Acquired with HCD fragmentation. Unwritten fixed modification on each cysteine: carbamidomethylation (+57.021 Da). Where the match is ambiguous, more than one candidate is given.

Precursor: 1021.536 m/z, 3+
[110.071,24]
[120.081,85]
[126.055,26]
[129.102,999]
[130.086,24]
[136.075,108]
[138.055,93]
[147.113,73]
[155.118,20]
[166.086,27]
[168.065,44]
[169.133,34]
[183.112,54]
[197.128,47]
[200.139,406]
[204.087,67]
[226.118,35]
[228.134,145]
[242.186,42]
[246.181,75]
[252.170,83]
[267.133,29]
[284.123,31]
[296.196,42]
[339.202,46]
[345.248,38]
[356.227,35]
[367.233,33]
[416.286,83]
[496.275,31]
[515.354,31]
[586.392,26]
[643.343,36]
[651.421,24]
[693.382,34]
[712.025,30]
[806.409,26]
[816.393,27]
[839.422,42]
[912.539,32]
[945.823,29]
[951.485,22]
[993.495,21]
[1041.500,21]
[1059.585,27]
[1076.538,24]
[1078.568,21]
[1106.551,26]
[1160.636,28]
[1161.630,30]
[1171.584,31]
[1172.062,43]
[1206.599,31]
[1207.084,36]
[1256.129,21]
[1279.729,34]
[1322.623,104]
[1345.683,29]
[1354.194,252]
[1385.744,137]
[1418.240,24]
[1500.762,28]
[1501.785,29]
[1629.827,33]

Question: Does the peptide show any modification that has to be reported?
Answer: No, none.

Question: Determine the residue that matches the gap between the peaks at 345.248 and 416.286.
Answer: The two peaks differ by 71.038; this matches alanine (A), residue mass 71.037.

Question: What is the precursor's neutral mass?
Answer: 3061.586 Da, found by subtracting 1.00728 from the m/z and multiplying the difference by 3.

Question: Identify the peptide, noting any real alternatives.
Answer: NLKPVVAEFYGSKEDPQTFYYAVAVVK
Match confidence: 0.99

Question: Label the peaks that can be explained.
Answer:
  120.081 imm F
  129.102 y1-H2O
  130.086 y1-NH3
  136.075 imm Y
  147.113 y1
  169.133 int(PV-CO)
  197.128 int(PV)
  200.139 a2
  226.118 int(PQ)
  228.134 b2
  242.186 int(LK)
  246.181 y2
  296.196 int(PVV)
  339.202 b3-NH3
  345.248 y3
  356.227 b3
  367.233 int(PVVA)
  416.286 y4
  496.275 int(PVVAE)
  515.354 y5
  586.392 y6
  643.343 int(PVVAEF)
  651.421 b6
  693.382 y12^2+
  806.409 y14-H2O^2+
  839.422 b15^2+
  945.823 y25^3+
  951.485 y17^2+
  993.495 b18-H2O^2+
  1059.585 y9
  1106.551 y19^2+
  1160.636 y10
  1161.630 b10
  1206.599 y21^2+
  1256.129 y22^2+
  1345.683 y24-NH3^2+
  1354.194 y24^2+
  1385.744 y12
  1418.240 y25^2+
  1500.762 y13
  1629.827 y14